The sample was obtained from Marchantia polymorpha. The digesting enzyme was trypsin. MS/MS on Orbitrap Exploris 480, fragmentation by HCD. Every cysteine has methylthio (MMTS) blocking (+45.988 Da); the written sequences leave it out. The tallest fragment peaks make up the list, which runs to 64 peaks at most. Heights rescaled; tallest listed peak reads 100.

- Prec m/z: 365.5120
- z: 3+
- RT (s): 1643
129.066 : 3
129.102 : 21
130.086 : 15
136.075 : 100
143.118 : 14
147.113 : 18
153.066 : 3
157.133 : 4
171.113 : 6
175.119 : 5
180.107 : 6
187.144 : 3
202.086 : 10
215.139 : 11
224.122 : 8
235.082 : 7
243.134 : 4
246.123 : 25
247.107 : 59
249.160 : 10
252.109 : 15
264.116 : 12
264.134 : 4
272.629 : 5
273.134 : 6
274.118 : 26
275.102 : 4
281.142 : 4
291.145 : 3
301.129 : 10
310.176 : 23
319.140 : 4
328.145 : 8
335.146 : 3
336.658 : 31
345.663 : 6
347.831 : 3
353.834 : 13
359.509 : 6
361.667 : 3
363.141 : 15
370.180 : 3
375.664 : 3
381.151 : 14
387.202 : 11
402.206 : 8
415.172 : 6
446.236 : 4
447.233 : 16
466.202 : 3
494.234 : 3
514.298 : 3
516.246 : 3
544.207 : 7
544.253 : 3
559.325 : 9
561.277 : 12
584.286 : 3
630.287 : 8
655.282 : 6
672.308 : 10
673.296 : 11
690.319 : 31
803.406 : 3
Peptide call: QYIENHYK
Match probability: 99%
Elemental formula: C50H71N13O15 | Calculated mass: 1093.5193 Da | Precursor mass error: -4.6 ppm | Neutral mass: 1093.514 Da | Residues whose order the peaks leave open: Q1-Y2
Annotated peaks:
129.102,y1-H2O
130.086,y1-NH3
136.075,Imm-Y
147.113,y1
215.139,IE-CO internal
224.122,y3²⁺
243.134,IE internal
252.109,NH internal
264.134,a2
272.629,y4-NH3²⁺
273.134,HY-CO internal
274.118,b2-H2O
275.102,b2-NH3
281.142,y4²⁺
301.129,HY internal
310.176,y2
336.658,y5-H2O²⁺
345.663,y5²⁺
359.509,prec-H2O³⁺
363.141,ENH-H2O internal
381.151,ENH internal
387.202,b3-H2O
402.206,y6²⁺
415.172,NHY internal
447.233,y3
466.202,b7-NH3²⁺
494.234,IENH internal
516.246,b4-H2O
544.253,y4-NH3
561.277,y4
630.287,b5-H2O
672.308,y5-H2O
673.296,y5-NH3
690.319,y5
803.406,y6